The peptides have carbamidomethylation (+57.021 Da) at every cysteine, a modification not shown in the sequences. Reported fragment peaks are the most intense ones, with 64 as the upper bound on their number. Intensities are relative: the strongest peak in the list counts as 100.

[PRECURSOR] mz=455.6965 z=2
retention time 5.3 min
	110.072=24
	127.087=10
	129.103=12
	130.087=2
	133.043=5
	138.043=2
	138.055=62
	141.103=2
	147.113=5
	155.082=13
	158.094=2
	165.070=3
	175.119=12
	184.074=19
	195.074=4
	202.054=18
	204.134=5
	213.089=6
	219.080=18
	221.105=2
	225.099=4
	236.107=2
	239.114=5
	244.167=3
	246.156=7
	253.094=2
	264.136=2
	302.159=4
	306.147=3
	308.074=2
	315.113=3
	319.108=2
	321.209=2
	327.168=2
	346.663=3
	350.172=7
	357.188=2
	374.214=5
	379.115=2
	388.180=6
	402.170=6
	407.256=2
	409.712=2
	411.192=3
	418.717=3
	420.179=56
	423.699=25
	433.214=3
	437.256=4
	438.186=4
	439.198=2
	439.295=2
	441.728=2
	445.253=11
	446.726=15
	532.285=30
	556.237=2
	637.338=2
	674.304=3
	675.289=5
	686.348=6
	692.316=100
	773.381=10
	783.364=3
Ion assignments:
m/z 133.04: imm. C(cam)
m/z 155.08: b2-CH4SO
m/z 158.09: y1-NH3
m/z 175.12: y1
m/z 219.08: b2
m/z 246.16: y2
m/z 308.07: int. M[Oxidation]C
m/z 315.11: b3-CH4SO
m/z 319.11: int. CSA
m/z 346.66: y6 2+
m/z 357.19: y3-NH3
m/z 374.21: y3
m/z 379.12: b3
m/z 388.18: y7-CH4SO 2+
m/z 420.18: y7 2+
m/z 423.70: precursor-CH4SO 2+
m/z 445.25: y4
m/z 532.29: y5
m/z 674.30: y6-H2O
m/z 675.29: y6-NH3
m/z 692.32: y6
ID: AM[Oxidation]CSAQAR (prob. 99%)
Modifications: oxidation on M2
Molecular formula: C33H59N13O13S2
Calculated mass: 909.3797 Da
Precursor mass error: -1.3 ppm
Precursor neutral mass: 909.378 Da
Order not shown by the fragments: none

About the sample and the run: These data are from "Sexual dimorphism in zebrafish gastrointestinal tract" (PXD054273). Source species: Danio rerio. Digested with trypsin. The instrument in this experiment was Q Exactive HF; ions were fragmented by HCD.